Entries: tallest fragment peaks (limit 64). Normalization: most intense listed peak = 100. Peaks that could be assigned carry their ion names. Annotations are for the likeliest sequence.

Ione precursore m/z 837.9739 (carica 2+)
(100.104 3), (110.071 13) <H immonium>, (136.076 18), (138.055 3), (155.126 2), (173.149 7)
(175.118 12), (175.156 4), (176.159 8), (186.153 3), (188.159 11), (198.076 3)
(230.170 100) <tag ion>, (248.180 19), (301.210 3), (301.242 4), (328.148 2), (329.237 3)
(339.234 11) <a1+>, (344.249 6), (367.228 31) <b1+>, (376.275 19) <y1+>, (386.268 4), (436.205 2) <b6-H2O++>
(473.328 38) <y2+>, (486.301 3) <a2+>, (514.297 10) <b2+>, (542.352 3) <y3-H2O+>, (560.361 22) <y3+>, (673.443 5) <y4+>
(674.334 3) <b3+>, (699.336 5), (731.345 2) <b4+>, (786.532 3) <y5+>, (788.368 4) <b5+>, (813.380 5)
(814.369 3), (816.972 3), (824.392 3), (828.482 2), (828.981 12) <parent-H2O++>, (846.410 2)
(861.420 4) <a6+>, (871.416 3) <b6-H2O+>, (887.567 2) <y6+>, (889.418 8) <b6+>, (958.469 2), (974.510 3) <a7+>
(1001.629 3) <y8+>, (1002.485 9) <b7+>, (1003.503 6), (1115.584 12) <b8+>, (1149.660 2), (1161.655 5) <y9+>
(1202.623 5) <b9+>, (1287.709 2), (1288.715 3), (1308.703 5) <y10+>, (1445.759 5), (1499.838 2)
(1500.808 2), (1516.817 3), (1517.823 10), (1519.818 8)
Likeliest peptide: [TMT6plex]-HFC[Carbamidomethyl]GGTLISPK[TMT6plex] (99%)
Modified residues: a TMT 6/10/11-plex tag on the N-terminus, carbamidomethylation on C3 and a TMT 6/10/11-plex tag on K11
Theoretical neutral mass: 1673.9329 Da
Error: +0.2 ppm
Matched intensity: 65%
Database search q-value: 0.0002
Protein: Plasminogen (PLG, P06868)
Residues: 607-617
Species: Bos taurus
Residues the ladder does not order: none

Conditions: The sample comes from Bos taurus. Sample conditions: strain: Holstein; material: blood plasma. Digestion was done with trypsin. Instrument of acquisition: Q Exactive Plus.